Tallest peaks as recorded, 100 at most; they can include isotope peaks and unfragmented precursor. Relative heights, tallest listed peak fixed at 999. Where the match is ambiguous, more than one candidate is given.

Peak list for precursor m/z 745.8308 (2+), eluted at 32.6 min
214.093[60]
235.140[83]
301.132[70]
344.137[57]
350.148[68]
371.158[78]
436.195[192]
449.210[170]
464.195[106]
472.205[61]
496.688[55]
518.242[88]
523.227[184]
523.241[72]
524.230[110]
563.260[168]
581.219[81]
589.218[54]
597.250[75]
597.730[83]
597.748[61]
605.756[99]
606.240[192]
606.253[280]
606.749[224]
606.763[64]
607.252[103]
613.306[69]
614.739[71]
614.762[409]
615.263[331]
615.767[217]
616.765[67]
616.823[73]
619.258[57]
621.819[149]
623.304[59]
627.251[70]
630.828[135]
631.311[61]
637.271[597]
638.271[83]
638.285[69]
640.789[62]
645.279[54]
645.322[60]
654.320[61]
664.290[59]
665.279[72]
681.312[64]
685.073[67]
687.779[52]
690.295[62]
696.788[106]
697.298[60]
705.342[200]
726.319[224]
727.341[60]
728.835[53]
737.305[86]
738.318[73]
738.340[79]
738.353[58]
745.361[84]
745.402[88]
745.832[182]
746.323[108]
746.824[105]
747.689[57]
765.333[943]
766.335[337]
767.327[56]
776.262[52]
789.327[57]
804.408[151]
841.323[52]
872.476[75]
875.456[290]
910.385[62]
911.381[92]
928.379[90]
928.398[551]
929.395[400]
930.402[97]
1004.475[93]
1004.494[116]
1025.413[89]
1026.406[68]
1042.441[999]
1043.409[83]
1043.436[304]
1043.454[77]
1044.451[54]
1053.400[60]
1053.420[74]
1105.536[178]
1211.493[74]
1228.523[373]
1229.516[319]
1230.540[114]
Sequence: VYWNYQNSTC[Carbamidomethyl]R
Estimated confidence: 99%
Elemental formula: C65H91N19O20S
Bond coverage: 7 of 10
Observed mass: 1489.647 Da
Termini: one end was not made by the enzyme
Order not fixed by the main ion series: V1-Y2, T9-R11
Peak labels: y8 (1042.441), y6 (765.333), y5 (637.271), y7 (928.398), y9++ (614.762), y7 iso1 (929.395), y9 (1228.523), y6 iso1 (766.335), y9++ iso1 (615.263), y9 iso1 (1229.516), y8 iso1 (1043.436), y9-NH3++ (606.253), b5 (726.319), y9-NH3++ iso1 (606.749), y9++ iso2 (615.767), y3 (436.195), y4 (523.227), p++ (745.832), b3 (449.210), b4 (563.260), y4 iso1 (524.230), int YWN (464.195), y9-NH3++ iso2 (607.252), y9-H2O++ (605.756), y7 iso2 (930.402), y7-NH3 (911.381), y8-NH3 (1025.413), p-NH3++ (737.305), a2 (235.140), y5 iso1 (638.271), y9-NH3 (1211.493), int YWNY (627.251), int YW (350.148), y7-H2O (910.385), y5-H2O (619.258), y10-NH3++ (687.779)

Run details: In terms of species, the sample is from Candidatus Lokiarchaeum ossiferum. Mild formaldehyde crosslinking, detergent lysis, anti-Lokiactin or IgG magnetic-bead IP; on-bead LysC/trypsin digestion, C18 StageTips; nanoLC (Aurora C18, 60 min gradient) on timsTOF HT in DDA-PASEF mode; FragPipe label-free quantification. Sample details: material: formaldehyde-crosslinked cell lysate; treatment: anti-Lokiactin antibody pull-down; extract: immunoprecipitation, on-bead digest. Peptides were produced with trypsin as the protease. MS used: timsTOF HT.